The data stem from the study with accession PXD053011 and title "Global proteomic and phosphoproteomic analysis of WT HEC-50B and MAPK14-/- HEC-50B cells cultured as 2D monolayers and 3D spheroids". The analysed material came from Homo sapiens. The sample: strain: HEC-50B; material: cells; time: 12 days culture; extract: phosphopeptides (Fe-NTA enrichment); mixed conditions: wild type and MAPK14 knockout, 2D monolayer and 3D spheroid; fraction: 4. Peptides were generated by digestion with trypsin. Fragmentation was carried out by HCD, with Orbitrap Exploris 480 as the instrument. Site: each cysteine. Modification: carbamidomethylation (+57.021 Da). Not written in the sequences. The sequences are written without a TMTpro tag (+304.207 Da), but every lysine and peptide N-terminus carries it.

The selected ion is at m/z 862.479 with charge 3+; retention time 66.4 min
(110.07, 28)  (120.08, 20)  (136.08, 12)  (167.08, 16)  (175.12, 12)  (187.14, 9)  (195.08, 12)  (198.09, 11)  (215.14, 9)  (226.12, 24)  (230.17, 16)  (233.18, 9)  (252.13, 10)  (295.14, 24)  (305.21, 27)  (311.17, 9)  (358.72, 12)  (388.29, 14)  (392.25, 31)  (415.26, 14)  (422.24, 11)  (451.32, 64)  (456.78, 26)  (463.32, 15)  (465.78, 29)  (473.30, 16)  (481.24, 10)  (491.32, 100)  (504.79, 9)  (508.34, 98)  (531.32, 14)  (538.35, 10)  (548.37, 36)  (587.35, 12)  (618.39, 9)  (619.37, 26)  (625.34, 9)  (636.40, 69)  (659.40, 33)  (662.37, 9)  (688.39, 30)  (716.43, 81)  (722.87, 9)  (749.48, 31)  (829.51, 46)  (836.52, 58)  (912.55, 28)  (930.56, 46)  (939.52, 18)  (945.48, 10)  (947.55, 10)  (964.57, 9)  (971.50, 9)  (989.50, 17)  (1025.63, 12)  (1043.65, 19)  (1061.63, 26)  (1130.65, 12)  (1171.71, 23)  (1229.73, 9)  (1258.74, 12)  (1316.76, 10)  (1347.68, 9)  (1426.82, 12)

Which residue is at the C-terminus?
Lysine, K.

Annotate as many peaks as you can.
- y1 +K, 451.32
- y2 +G, 508.34
- y3 +Q, 636.40
- y4 +L, 749.48
- y5 +S, 836.52
- y6 +Q, 964.57
- y7 +P, 1061.63
- y7(2+), 531.32
- b1 +S, 392.25
- b2 +V, 491.32
- b4 +PA, 659.40
- b5 +G, 716.43
- b6 +L, 829.51
- b7 +T, 930.56
- b8 +L, 1043.65
- b9 +Q, 1171.71
- b10 +S, 1258.74
- y3-H2O, 618.39
- y3-NH3, 619.37
- y6-NH3, 947.55
- y8-H3PO4, 1130.65
- y9-H3PO4, 1229.73
- y10-H3PO4, 1316.76
- b2-H2O, 473.30
- b7-H2O, 912.55
- b8-H2O, 1025.63
- b12-H3PO4, 1426.82
- a2, 463.32
- int. LT-CO, 187.14
- int. LT, 215.14
- int. PQ, 226.12
- whole tag, 305.21

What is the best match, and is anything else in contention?
SVPAGLTLQSVS[+79.9663]PQSLQGK, near certain

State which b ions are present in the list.
b1, b2, b4, b5, b6, b7, b8, b9 and b10.